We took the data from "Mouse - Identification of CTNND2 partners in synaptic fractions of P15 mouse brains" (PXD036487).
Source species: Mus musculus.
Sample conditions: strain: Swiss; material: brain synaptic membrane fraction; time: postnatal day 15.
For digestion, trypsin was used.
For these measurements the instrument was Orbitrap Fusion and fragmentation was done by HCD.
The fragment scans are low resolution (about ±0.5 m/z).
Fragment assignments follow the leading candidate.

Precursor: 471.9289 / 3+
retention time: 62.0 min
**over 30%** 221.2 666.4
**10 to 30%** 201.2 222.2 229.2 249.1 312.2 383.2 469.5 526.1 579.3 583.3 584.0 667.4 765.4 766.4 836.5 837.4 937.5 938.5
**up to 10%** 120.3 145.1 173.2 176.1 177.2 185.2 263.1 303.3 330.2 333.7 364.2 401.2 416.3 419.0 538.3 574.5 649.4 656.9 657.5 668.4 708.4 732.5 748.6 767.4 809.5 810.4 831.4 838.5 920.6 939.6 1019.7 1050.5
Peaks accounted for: 303.3 is y2 +RK, 416.3 is y3 +L, 579.3 is y4 +Y, 666.4 is y5 +S, 333.7 is y5++, 765.4 is y6 +V, 383.2 is y6++, 836.5 is y7 +A, 419.0 is y7++, 937.5 is y8 +T, 469.5 is y8++, 1050.5 is y9 +L, 526.1 is y9++, 583.3 is y10++ +D, 656.9 is y11++ +F, 249.1 is b2 +TF, 364.2 is b3 +D, 221.2 is a2, 120.3 is immonium F, 667.4 is y5 isotope, 766.4 is y6 isotope, 837.4 is y7 isotope, 938.5 is y8 isotope
Possible identities:
- TFDLTAVSYLRK | firm
Modified residues: none; Precursor mass error: -1.1 ppm; Intensity explained: 70%; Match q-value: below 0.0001; From protein: Intermembrane lipid transfer protein VPS13C (Vps13c, Q8BX70); Protein's organism: Mus musculus; Neutral mass: 1412.765 Da; Stretches of unproven order: R11-K12